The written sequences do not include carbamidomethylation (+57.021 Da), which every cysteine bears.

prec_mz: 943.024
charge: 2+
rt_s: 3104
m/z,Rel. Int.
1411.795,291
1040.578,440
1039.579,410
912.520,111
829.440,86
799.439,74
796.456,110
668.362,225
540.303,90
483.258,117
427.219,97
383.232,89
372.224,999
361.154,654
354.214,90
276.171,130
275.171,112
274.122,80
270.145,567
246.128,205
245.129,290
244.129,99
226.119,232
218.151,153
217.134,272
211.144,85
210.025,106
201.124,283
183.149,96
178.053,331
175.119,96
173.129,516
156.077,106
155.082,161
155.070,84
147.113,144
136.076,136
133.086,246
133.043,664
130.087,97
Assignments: y4 (372.224); immonium C(cam) (133.043); b3 (361.154); a2 (173.129); y10 iso1 (1040.578); y10 (1039.579); y13 (1411.795); int(PF) (245.129); b2 (201.124); int(PF-CO) (217.134); int(QP) (226.119); int(PLSELQ) (668.362); int(LC-CO) (246.128); int(PG) (155.082); y2 (218.151); y1 (147.113); int(FK) (276.171); y5-NH3 (483.258); y3 (275.171); int(PLSE) (427.219); y1-NH3 (130.087); int(IP-CO) (183.149); y4-H2O (354.214); int(PLSEL) (540.303); y8 (829.440); int(IP) (211.144); int(LC) (274.122)
Leading candidate: SLCIPFKPLSELQPGAK (90%)
Modifications: only the fixed ones
Formula: C86H141N21O24S
Theoretical neutral mass: 1884.0179 Da
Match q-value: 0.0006
Measured neutral mass: 1884.033 Da

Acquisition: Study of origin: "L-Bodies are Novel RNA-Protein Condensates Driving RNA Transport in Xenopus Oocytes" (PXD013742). Sample species: Xenopus laevis. The study isolates L-bodies, RNA-protein condensates involved in RNA localization in Xenopus oocytes, and characterizes their proteome. Cross-linked stage II oocyte lysate was separated by size-exclusion chromatography, and void-volume fraction pools were immunoprecipitated with antibodies against an hnRNP protein or Staufen, or with control IgG, for LC-MS/MS. Sample conditions: material: oocyte lysate, cross-linked, size-exclusion void-volume fractions; time: stage II oocyte. The digesting enzyme was trypsin. Note that the instrument was Q Exactive.